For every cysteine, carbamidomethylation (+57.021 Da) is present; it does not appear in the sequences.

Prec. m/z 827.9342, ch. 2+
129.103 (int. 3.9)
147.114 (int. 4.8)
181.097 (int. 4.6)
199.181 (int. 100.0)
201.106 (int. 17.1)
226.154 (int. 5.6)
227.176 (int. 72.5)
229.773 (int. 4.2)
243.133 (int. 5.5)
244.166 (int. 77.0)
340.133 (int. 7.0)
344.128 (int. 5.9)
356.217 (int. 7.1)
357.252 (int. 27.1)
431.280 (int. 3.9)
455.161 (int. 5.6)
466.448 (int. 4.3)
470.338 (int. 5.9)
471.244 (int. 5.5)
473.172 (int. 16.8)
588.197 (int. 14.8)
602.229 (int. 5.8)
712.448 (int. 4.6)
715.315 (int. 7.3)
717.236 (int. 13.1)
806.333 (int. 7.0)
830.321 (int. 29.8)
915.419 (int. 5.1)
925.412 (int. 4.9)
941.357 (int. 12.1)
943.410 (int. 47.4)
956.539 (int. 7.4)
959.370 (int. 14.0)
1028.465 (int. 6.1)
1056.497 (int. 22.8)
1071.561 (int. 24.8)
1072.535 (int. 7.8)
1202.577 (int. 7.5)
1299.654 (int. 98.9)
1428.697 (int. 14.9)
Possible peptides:
  IIEPMDEDELLLPK - 0.99
Modified residues: none
Theoretical neutral mass: 1653.8535 Da
Mass error: +0.2 ppm
Bonds covered: 9 of 13
Taxon: Trichoplusia ni
Identified fragments:
- y1-H2O+, 129.103
- y1+, 147.114
- a2+, 199.181
- y2-H2O+, 226.154
- b2+, 227.176
- internal IE, 243.133
- y2+, 244.166
- internal PMD, 344.128
- b3+, 356.217
- y3+, 357.252
- y4+, 470.338
- internal DELL, 471.244
- internal EPMD, 473.172
- internal PMDED, 588.197
- y6+, 712.448
- a8+, 915.419
- b8-H2O+, 925.412
- b8+, 943.410
- y8+, 956.539
- y9+, 1071.561
- y11+, 1299.654
- y12+, 1428.697

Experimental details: Species in the dataset: Spodoptera frugiperda and Trichoplusia ni. Sample details: strain: High Five; material: cells; extract: tryptic peptides, high pH reversed-phase prefractionated; method: MaxQuant Andromeda peak list, HCD FTMS. Digestion: trypsin. Fragment peaks have been charge-reduced to 1+ wherever their charge could be determined.